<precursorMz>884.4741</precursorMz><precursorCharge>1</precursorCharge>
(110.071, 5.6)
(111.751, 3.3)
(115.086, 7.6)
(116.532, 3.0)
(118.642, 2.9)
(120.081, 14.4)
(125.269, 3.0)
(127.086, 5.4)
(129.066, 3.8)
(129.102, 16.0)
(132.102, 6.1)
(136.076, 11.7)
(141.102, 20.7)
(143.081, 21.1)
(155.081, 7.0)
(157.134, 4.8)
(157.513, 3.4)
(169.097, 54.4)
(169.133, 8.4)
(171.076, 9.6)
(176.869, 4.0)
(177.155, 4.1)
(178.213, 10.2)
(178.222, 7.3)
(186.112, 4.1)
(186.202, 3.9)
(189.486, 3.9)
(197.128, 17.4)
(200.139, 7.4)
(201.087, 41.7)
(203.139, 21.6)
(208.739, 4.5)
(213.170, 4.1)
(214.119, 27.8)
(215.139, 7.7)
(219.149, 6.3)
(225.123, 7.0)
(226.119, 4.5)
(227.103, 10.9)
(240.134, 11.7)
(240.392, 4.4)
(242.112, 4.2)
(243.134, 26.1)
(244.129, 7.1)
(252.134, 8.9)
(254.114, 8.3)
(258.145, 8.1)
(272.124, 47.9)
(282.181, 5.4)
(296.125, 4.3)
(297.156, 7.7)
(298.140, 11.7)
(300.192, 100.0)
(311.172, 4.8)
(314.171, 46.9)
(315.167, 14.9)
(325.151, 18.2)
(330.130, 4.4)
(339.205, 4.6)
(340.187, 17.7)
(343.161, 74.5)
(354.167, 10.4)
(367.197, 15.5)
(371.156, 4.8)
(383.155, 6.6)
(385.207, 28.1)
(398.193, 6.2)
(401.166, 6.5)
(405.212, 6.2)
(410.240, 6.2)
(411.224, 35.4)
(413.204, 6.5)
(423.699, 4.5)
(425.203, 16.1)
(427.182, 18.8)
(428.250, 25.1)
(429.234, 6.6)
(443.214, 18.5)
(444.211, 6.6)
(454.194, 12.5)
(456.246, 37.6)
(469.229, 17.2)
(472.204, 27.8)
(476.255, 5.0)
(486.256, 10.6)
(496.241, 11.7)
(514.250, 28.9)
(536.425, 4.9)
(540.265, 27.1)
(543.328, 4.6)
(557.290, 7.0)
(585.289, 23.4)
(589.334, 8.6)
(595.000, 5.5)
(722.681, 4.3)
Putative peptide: AAAELEPAL 99%
Formula: C39H65N9O14; Monoisotopic mass: 883.4651 Da; Bonds covered: 7 of 8; Precursor neutral mass: 883.467 Da; Order taken from the database: none
Fragment ions:
y3 300.192
b4 343.161
internal AAE 272.124
internal AEL 314.171
b5 456.246
y4-H2O 411.224
internal AAEL 385.207
b3 214.119
a5 428.250
b6 585.289
y2 203.139
b2 143.081
internal AELE 443.214
b4-H2O 325.151
internal LEP 340.187
internal ELEP 469.229
a4 315.167
internal EPA 298.140
internal AAE-H2O 254.114
a2 115.086
a6 557.290
y4 429.234
y1 132.102
y3-H2O 282.181

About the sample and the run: The specimen is from Homo sapiens. Sample conditions: extract: HLA-I bound peptides (immunoprecipitation). No digest: the peptides were measured without adding a protease. Tandem mass spectra were obtained on Orbitrap Fusion Lumos by means of HCD fragmentation.